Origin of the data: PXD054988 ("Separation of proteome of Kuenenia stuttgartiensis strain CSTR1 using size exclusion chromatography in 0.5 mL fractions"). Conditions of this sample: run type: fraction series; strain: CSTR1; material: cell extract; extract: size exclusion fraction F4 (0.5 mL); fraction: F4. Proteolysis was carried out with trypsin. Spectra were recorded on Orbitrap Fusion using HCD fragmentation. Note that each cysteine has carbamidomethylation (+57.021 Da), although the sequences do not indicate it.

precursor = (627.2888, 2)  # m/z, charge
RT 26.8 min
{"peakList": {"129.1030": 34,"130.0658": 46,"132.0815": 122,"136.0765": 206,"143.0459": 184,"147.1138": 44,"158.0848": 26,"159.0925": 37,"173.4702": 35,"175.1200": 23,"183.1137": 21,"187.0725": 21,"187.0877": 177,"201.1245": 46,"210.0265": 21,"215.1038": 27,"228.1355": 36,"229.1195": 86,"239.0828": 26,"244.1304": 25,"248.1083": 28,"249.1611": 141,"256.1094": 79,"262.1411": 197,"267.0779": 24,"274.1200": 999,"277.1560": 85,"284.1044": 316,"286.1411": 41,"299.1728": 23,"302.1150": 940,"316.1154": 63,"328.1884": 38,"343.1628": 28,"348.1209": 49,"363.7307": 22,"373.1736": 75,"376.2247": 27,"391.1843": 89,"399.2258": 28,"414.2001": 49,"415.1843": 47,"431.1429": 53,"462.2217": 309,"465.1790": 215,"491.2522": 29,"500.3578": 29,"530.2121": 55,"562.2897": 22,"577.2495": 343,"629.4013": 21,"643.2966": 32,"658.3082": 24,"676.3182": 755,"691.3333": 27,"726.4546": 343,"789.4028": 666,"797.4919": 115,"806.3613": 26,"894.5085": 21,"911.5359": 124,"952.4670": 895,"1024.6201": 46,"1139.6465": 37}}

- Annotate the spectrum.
  147.11 y(1) | 262.14 y(2) | 391.18 y(3) | 462.22 y(4) | 577.25 y(5) | 676.32 y(6) | 789.40 y(7) | 952.47 y(8) | 302.12 b(2) | 465.18 b(3) | 129.10 y(1)-18 | 244.13 y(2)-18 | 373.17 y(3)-18 | 658.31 y(6)-18 | 284.10 b(2)-18 | 274.12 a(2) | 187.07 int DA | 215.10 int VD | 249.16 int YI-28 | 277.16 int YI | 286.14 int VDA | 316.12 int DAE | 328.19 int IVD | 376.22 int YIV | 399.23 int IVDA | 415.18 int VDAE | 431.14 int DAED | 491.25 int YIVD | 136.08 Y immonium | 159.09 W immonium

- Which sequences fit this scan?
  DWYIVDAEDK (99%)